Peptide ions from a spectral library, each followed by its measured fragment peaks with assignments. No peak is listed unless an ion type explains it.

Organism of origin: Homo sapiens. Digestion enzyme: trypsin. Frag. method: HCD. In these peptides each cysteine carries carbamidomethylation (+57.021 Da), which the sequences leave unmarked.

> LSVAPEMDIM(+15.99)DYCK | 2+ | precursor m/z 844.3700
- (102.055 : 0.19) imm(E)
- (129.102 : 0.18) y_1-H2O
- (136.076 : 0.42) imm(Y)
- (147.113 : 0.20) y_1
- (173.129 : 0.20) a_2
- (183.113 : 0.19) b_2-H2O
- (187.107 : 0.13) internal-SV
- (199.108 : 0.21) internal-PE-CO
- (201.123 : 0.60) b_2
- (227.102 : 0.34) internal-PE
- (251.103 : 0.46) internal-DY-CO
- (258.145 : 0.22) internal-SVA
- (279.098 : 0.16) internal-DY
- (282.181 : 1.00) b_3-H2O
- (300.192 : 0.42) b_3
- (307.143 : 0.15) y_2
- (371.230 : 0.17) b_4
- (470.208 : 0.16) y_3
- (473.169 : 0.13) internal-PEMD
- (585.231 : 0.13) y_4
- (627.261 : 0.12) y_10-CH4SO^2
- (659.261 : 0.71) y_10^2
- (694.776 : 0.13) y_11^2
- (732.265 : 0.14) y_5
- (960.374 : 0.19) y_7
- (1091.412 : 0.29) y_8
- (1220.452 : 0.12) y_9
- (1253.517 : 0.64) y_10-CH4SO
- (1317.516 : 0.94) y_10
- (1388.553 : 0.15) y_11
Match probability: 0.99